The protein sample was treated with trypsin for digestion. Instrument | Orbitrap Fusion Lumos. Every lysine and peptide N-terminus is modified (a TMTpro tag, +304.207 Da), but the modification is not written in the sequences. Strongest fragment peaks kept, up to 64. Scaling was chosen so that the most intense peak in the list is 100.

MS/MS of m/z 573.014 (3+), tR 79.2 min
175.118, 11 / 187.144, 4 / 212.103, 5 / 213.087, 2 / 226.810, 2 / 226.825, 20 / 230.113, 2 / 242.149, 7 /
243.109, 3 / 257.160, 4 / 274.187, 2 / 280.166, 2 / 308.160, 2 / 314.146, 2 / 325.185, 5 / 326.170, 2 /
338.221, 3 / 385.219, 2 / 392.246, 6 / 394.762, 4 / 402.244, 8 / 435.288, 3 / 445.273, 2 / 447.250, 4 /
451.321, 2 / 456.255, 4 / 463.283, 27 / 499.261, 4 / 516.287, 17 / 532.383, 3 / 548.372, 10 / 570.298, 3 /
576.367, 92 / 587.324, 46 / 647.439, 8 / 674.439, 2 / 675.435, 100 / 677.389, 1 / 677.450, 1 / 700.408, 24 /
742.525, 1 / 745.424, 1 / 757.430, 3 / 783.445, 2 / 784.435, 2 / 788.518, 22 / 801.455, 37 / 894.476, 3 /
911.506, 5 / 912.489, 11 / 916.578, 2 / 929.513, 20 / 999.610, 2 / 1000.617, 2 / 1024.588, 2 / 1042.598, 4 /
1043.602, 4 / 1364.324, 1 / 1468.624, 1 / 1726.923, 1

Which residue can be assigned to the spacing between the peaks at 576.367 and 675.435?
A gap of 99.068 fits valine (V), residue mass 99.068.

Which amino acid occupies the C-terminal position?
It is arginine (R).

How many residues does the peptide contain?
14 residues long.

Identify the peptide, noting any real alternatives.
SALVIQTLANGAVR - very high

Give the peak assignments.
- 675.435: b4
- 576.367: b3
- 587.324: y6
- 801.455: y8
- 463.283: b2
- 700.408: y7
- 788.518: b5
- 929.513: y9
- 516.287: y5
- 912.489: y9-NH3
- 175.118: y1
- 548.372: a3
- 647.439: a4
- 402.244: y4
- 242.149: internal IQ
- 392.246: b1
- 911.506: y9-H2O
- 212.103: internal QT-H2O
- 456.255: y9-H2O(2+)
- 1043.602: y10 13C
- 257.160: y2-NH3
- 499.261: y5-NH3
- 1042.598: y10
- 570.298: y6-NH3
- 435.288: a2
- 243.109: internal ANG
- 230.113: internal QT
- 784.435: y8-NH3
- 385.219: y4-NH3
- 314.146: internal ANGA
- 783.445: y8-H2O
- 999.610: b7-H2O
- 916.578: b6
- 274.187: y2
- 1024.588: y10-H2O
- 445.273: b2-H2O

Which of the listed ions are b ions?
b1, b2, b3, b4, b5 and b6.

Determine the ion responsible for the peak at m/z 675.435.
The peak at m/z 675.435 belongs to b4, i.e. the first 4 residues (SALV), charge 1+.